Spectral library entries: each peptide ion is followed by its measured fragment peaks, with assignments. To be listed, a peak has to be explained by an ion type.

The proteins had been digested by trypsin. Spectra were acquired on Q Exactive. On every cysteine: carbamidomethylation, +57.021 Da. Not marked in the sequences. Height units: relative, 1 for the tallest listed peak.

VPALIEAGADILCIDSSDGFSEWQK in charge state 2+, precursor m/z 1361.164
BEGIN PEAKS
x 197.128, int 0.22, ann b2
x 268.166, int 0.37, ann b3
x 282.181, int 1.00, ann internal PAL
x 353.255, int 0.68, ann a4
x 381.250, int 0.65, ann b4
x 395.266, int 0.62, ann internal PALI
x 461.251, int 0.35, ann y3
x 466.340, int 0.38, ann a5
x 494.335, int 0.35, ann b5
x 524.308, int 0.40, ann internal PALIE
x 595.347, int 0.20, ann internal PALIEA
x 623.378, int 0.36, ann b6
x 677.327, int 0.34, ann y5
x 694.416, int 0.20, ann b7
x 881.417, int 0.97, ann y7
x 937.501, int 0.40, ann b10
x 996.443, int 0.28, ann y8
x 1050.587, int 0.13, ann b11
x 1083.473, int 0.21, ann y9
x 1170.507, int 0.92, ann y10
x 1285.531, int 0.65, ann y11
x 1398.613, int 0.20, ann y12
x 1558.634, int 0.66, ann y13
x 1671.734, int 0.74, ann y14
x 1784.822, int 0.10, ann y15
x 2027.895, int 0.63, ann y18
x 2098.930, int 0.35, ann y19
END PEAKS
Reliability: very strong, 99%